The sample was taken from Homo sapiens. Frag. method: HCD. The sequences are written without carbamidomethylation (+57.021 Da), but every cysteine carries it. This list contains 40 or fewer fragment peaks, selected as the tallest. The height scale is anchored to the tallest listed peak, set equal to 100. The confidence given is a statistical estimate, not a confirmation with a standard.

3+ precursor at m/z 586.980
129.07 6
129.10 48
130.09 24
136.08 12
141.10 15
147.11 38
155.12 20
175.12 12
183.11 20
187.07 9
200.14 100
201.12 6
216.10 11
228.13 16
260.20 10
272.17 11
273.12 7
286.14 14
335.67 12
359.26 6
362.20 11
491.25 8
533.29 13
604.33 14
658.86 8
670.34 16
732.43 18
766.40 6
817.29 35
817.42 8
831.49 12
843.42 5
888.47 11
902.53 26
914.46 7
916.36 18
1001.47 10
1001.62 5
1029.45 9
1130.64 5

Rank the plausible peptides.
NITNGEEVAVKLESQK
Probability: 0.99

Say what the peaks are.
200.14 a2
129.10 y1-18
147.11 y1
902.53 y8
130.09 y1-17
732.43 y6
228.13 b2
604.33 y5
831.49 y7
216.10 internal-TN
362.20 y3
187.07 internal-GE
658.86 y12^2+
491.25 y4
273.12 internal-TNG
766.40 y14^2+
1130.64 y10

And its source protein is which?
Casein kinase I isoform alpha (CSNK1A1, P48729), residues 36 to 51.

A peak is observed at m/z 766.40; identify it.
The ion y14^2+ accounts for m/z 766.40: the last 14 residues (TNGEEVAVKLESQK), charge 2+.

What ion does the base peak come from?
The m/z 200.14 peak is a2, meaning the first 2 residues (NI), charge 1+, minus CO.

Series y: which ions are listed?
y1, y3, y4, y5, y6, y7, y8, y10, y12 and y14.